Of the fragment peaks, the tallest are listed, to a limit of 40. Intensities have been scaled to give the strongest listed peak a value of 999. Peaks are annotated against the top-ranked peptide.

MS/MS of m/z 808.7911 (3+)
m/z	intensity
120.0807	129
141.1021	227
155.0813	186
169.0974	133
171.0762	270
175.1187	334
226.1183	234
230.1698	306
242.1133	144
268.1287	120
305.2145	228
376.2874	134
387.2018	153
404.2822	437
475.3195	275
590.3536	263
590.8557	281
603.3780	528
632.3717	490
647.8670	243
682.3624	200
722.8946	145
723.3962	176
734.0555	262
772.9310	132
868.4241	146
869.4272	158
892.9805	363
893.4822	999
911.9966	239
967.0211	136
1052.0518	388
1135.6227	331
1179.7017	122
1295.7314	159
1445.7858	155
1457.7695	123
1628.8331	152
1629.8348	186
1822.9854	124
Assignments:
175.1187 → y1
305.2145 → intact tag
376.2874 → a1
404.2822 → b1
475.3195 → b2
590.3536 → y8^2
590.8557 → y8^2 isotope
603.3780 → b3
632.3717 → y6
647.8670 → y9^2
967.0211 → b13-H2O^2
1179.7017 → y8
First choice: [TMTpro]-VAQPTITDN[Deamidated]K[TMTpro]DGTVTVR
Reliability: probable, 90%
Also possible: nothing close
Modified residues: a TMTpro tag on the N-terminus, deamidation on N9 and a TMTpro tag on K10; Theoretical neutral mass: 2423.3517 Da; Explained intensity: 35%; Cleavages seen: 7 of 16; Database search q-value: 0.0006; From protein: Filamin-A (FLNA, P21333); Taxon: Homo sapiens; Precursor neutral mass: 2423.351 Da; Order not shown by the fragments: P4-D8, K10-D11, G12-V16

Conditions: The sample derives from Homo sapiens. Peptides were produced with trypsin as the protease. Fragmentation: HCD; instrument: Orbitrap Exploris 480.